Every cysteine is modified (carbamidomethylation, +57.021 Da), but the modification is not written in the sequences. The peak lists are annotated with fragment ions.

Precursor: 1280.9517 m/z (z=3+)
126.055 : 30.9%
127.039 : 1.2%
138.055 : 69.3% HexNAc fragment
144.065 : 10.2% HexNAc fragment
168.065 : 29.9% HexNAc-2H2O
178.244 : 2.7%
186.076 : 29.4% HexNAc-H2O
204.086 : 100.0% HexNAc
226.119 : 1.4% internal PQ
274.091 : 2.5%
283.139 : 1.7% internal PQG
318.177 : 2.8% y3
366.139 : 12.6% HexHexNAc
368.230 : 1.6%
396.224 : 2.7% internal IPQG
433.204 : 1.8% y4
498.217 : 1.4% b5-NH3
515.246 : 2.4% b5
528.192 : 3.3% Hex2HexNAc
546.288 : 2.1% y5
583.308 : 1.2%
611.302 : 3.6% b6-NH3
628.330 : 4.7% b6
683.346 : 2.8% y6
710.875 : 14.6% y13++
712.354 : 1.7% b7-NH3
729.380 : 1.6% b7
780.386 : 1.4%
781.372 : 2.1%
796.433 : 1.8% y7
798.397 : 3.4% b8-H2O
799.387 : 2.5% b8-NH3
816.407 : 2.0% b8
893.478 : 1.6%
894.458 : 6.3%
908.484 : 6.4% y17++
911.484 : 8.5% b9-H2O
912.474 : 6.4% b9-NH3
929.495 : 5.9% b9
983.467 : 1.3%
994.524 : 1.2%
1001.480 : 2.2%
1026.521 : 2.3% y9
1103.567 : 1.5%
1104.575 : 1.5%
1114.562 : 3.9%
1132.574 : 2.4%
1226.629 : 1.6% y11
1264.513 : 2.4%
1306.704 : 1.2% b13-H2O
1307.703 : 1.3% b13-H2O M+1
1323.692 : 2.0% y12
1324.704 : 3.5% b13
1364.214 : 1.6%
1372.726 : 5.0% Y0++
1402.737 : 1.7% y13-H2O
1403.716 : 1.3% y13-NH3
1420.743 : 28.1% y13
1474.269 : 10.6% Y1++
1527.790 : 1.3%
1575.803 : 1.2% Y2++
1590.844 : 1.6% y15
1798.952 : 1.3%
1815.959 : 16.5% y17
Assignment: IADTN(+1095.40)ITSIPQGLPPSLTELHLDGNK picked at isotope +1
Confidence in the match: fairly confident, 90%
Modifications: an N-glycan of composition HexNAc3Hex3 on N5; Theoretical neutral mass: 3838.8358 Da; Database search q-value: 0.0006; Precursor neutral mass: 3839.833 Da (M+1 peak); Stretches of unproven order: I1-N5, P10-Q11, G12-L13, S16-L17, T18-E19, G24-K26

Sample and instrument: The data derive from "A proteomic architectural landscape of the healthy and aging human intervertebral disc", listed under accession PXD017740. Sampled organism(s): Homo sapiens. Digested with trypsin. Instrument used: Orbitrap Fusion Lumos. Fragmentation used: HCD.